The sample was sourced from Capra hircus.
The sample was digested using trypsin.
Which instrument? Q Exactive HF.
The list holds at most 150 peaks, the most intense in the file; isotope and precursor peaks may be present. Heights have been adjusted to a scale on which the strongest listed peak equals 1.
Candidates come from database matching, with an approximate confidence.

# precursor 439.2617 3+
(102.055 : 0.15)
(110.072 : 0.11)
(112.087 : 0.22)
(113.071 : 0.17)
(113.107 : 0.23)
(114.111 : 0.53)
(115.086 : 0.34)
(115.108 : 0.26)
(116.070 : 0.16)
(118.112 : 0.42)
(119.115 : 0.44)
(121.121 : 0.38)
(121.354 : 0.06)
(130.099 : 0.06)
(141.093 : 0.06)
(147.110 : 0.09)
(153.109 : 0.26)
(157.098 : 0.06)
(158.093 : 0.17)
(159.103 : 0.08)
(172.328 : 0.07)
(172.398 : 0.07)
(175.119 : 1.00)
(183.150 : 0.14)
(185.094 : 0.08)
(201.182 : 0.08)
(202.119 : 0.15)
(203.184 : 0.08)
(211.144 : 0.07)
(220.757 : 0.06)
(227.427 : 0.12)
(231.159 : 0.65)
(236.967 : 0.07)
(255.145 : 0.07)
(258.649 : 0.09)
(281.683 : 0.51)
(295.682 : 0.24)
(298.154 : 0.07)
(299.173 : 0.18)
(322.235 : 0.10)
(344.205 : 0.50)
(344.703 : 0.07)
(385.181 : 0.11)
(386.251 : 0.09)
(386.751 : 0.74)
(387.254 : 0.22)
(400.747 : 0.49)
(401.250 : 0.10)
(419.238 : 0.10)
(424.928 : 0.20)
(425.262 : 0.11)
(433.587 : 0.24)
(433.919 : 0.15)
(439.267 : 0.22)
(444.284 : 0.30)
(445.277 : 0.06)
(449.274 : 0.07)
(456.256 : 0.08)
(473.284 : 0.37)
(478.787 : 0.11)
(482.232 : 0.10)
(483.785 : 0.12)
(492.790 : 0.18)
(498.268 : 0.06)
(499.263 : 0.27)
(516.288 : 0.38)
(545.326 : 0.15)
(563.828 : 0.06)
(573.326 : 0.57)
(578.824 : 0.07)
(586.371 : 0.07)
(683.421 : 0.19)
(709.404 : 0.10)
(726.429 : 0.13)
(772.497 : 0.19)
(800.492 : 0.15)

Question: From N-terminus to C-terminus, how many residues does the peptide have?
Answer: It contains 8 residues.

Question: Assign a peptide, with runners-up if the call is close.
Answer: (itraq8)-WVPLPPFR
Posterior probability: 95%

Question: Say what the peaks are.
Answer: 112.087: R-NH3 immonium, 113.107: reporter ion, 114.111: reporter ion, 115.108: reporter ion, 118.112: reporter ion, 119.115: reporter ion, 121.121: reporter ion, 158.093: y1-NH3, 175.119: y1, 258.649: y4 2+, 419.238: y3, 433.587: p-NH3 3+, 433.919: p-NH3 3+ isotope, 439.267: p 3+, 499.263: y4-NH3, 516.288: y4, 709.404: y6-NH3, 726.429: y6, 772.497: a4, 800.492: b4

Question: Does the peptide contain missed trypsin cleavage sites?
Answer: No missed cleavages.

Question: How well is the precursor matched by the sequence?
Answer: Taking 439.2658 as the calculated m/z, the error equals -9.3 ppm.

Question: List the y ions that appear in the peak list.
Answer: y1, y3, y4 and y6.